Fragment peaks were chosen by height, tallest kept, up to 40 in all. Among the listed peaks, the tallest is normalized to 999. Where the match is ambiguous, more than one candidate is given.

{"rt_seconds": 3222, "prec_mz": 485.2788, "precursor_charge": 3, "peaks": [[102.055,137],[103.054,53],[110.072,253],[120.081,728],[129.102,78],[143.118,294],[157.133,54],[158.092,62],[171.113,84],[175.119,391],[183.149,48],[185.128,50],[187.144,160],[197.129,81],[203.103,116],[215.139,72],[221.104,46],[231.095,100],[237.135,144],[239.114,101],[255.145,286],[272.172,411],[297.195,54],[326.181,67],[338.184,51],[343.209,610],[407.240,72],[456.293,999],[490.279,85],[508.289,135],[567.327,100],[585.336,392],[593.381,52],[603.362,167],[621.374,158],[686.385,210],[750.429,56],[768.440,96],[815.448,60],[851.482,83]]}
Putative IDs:
- GIVHTLFTEIAPR (prob. 99%)
Mods: none
Formula: C67H108N18O18
Calculated mass: 1452.8089 Da
Bonds covered: 10 of 12
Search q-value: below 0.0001
Taxon: Streptomyces peucetius
Fragment annotation: 102.055 (immonium E), 110.072 (immonium H), 120.081 (immonium F), 143.118 (a(2)), 157.133 (int. IA-CO), 158.092 (y(1)-NH3), 171.113 (b(2)), 175.119 (y(1)), 185.128 (int. IA), 187.144 (int. TL-CO), 197.129 (int. TL-H2O), 215.139 (int. TL), 221.104 (int. HT-H2O), 237.135 (int. VH), 239.114 (int. HT), 255.145 (y(2)-NH3), 272.172 (y(2)), 326.181 (y(3)-NH3), 338.184 (int. VHT), 343.209 (y(3)), 407.240 (b(4)), 456.293 (y(4)), 490.279 (b(5)-H2O), 508.289 (b(5)), 567.327 (y(5)-H2O), 585.336 (y(5)), 593.381 (a(6)), 603.362 (b(6)-H2O), 621.374 (b(6)), 686.385 (y(6)), 750.429 (b(7)-H2O), 768.440 (b(7)), 815.448 (y(7)-H2O), 851.482 (b(8)-H2O)

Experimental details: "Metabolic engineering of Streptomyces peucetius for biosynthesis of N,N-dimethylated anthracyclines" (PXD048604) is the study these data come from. The sample material stems from Streptomyces peucetius subsp. caesius. Digestion was done with trypsin. Recorded with HCD fragmentation (instrument: Q Exactive HF).